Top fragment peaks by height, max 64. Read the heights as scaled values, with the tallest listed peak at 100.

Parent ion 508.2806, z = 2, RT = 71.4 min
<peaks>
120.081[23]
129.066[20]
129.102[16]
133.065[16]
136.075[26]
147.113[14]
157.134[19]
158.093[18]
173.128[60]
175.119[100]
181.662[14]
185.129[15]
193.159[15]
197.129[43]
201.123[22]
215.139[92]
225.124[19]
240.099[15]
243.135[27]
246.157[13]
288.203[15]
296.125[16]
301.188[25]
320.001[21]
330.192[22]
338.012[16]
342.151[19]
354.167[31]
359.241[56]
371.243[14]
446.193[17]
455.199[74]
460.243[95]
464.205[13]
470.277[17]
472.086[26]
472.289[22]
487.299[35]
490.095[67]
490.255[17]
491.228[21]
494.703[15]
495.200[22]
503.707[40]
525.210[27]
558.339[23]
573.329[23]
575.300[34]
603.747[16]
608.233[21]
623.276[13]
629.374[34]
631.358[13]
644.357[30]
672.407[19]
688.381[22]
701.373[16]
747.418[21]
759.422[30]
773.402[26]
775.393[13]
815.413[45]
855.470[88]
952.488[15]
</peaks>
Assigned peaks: y1-NH3 at 158.093; y1 at 175.119; y2 at 288.203; y4 at 472.289; y6 at 672.407
Match: SANATVPSLR
Posterior probability: 0.90
Mods: none; Chemical formula: C42H74N14O15; Precursor error: +0.8 ppm; Cleavages seen: 4 of 9; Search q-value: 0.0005; Protein match: Medium/long-chain-fatty-acid--[acyl-carrier-protein] ligase FadD10 (fadD10, P9WQ55); Position in protein: 280-289; Measured neutral mass: 1014.547 Da; Residues whose order the peaks leave open: S1-A4, T5-V6, P7-S8

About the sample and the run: The specimen is from Mycobacterium tuberculosis H37Rv. Digestion enzyme: trypsin. MS used: Orbitrap Eclipse.